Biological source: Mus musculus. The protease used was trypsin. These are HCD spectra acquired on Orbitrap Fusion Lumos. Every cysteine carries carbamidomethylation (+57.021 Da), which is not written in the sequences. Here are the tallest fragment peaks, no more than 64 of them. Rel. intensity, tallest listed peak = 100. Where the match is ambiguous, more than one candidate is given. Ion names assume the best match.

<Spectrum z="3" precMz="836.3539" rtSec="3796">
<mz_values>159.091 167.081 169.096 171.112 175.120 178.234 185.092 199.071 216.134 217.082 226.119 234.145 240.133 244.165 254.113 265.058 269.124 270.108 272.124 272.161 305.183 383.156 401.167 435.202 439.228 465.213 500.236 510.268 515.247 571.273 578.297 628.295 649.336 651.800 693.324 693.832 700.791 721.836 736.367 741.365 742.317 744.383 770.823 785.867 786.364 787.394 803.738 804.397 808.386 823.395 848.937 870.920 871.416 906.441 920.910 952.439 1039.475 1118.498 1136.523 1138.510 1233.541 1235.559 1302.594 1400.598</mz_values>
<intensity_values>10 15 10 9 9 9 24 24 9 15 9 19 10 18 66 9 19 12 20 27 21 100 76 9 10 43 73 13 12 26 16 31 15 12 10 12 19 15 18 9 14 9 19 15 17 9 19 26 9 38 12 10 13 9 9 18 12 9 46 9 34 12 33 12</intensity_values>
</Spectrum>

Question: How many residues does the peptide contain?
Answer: Number of residues: 25.

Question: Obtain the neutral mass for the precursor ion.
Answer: With 1.00728 as the proton mass, (m/z − 1.00728) × 3 = 2506.040 Da.

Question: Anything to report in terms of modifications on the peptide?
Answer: Yes. Modification list: acetylation on the N-terminus, phosphorylation on T12 and phosphorylation on S14.

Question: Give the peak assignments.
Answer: 167.08 -> b2-H2O, 171.11 -> internal VA, 185.09 -> b2, 199.07 -> internal SE-H2O, 216.13 -> y2-H2O, 217.08 -> internal SE, 234.15 -> y2, 254.11 -> b3-H2O, 265.06 -> internal PS(ph), 272.12 -> b3, 272.16 -> internal SAL, 305.18 -> y3, 383.16 -> b4-H2O, 401.17 -> b4, 465.21 -> y4, 500.24 -> b5, 571.27 -> b6, 578.30 -> y5, 628.30 -> b7, 649.34 -> y6, 651.80 -> y13-H3PO4(2+), 700.79 -> y13(2+), 736.37 -> y7, 742.32 -> y14-H3PO4(2+), 770.82 -> y15-H3PO4(2+), 823.40 -> y8, 952.44 -> y9, 1039.48 -> y10, 1136.52 -> y11, 1302.59 -> y13-H3PO4

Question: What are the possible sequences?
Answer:
1) (ac)-AASEVAGLGAGT(ph)PS(ph)PSESSALCASK [near certain]